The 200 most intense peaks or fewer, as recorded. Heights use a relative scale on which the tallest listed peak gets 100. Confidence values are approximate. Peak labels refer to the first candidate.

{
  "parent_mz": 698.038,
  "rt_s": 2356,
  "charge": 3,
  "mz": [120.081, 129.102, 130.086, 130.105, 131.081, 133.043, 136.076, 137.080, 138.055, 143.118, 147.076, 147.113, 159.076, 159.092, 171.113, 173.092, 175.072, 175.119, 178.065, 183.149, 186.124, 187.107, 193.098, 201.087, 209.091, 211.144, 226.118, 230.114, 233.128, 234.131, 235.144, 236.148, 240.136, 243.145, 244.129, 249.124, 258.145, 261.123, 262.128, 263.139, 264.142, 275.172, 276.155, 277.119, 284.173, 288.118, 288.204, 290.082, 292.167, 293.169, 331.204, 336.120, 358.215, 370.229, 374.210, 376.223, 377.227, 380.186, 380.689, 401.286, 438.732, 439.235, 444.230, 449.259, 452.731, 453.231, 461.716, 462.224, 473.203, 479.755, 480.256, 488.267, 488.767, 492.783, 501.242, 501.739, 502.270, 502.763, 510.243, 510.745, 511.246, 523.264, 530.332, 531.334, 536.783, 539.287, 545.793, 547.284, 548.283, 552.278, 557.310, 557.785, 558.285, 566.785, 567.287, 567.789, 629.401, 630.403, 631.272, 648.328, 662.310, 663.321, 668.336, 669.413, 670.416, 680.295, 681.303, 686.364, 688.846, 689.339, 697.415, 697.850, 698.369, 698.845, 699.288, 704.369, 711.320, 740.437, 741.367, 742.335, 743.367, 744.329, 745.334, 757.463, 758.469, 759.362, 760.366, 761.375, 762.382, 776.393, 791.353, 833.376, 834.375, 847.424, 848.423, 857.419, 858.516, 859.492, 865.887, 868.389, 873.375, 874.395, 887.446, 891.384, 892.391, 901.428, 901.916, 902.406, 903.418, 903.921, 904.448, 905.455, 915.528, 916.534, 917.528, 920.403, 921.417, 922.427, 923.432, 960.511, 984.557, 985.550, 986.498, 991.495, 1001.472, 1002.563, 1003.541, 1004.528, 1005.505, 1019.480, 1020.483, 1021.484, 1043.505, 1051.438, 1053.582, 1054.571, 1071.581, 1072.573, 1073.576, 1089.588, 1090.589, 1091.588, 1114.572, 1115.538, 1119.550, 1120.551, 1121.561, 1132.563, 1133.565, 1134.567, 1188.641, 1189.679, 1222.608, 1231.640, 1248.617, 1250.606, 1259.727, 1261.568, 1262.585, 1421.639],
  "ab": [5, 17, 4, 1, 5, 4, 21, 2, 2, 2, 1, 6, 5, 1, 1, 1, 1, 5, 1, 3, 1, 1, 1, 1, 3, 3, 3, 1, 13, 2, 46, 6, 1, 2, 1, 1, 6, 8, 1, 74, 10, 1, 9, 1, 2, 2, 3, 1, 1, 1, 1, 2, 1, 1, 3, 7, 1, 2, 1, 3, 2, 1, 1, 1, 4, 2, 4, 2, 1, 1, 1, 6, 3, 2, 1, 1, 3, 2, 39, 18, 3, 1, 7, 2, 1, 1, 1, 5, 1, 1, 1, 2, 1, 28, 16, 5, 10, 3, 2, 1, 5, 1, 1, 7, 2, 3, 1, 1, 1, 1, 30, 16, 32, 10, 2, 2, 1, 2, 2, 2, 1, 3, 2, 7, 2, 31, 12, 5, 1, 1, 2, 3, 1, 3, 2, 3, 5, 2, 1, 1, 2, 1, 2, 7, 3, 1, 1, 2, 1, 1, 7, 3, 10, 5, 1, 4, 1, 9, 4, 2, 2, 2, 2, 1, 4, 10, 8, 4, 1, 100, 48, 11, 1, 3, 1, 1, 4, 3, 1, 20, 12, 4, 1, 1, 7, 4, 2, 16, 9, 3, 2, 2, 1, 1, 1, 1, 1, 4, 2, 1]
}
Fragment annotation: 175.119 [y1], 288.204 [y2], 401.286 [y3], 530.332 [y4], 629.401 [y5], 757.463 [y6], 858.516 [y7], 915.528 [y8], 1002.563 [y9], 1089.588 [y10], 1188.641 [y11], 243.145 [b2], 557.310 [b5], 704.369 [b6], 904.448 [b8], 452.731 [b8^2], 1003.541 [b9], 502.270 [b9^2], 668.336 [b13^2], 740.437 [y6-NH3], 370.229 [y6-H2O^2], 449.259 [y8-H2O^2], 984.557 [y9-H2O], 492.783 [y9-H2O^2], 1071.581 [y10-H2O], 226.118 [b2-NH3], 539.287 [b5-H2O], 686.364 [b6-H2O], 986.498 [b9-NH3], 536.783 [b10-H2O^2], 120.081 [immonium F], 453.231 [b8^2 iso1], 531.334 [y4 iso1], 630.403 [y5 iso1], 758.469 [y6 iso1], 905.455 [b8 iso1], 916.534 [y8 iso1], 1090.589 [y10 iso1], 1091.588 [y10 iso2]
Best hit: NKGKEFEAVSSGTQVEIIR
Confidence: high, 99%
Modified residues: none | Calculated monoisotopic mass: 2091.0960 Da | Share of listed intensity explained: 15% | Measured neutral mass: 2091.092 Da

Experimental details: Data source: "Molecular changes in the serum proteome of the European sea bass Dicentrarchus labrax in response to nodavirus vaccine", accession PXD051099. The sample was obtained from Dicentrarchus labrax. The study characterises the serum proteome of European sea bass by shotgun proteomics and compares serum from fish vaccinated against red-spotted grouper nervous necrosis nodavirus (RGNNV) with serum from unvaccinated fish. Experimental condition: material: blood serum. The digesting enzyme was trypsin. The experiment used Orbitrap Exploris 480 as its mass spectrometer.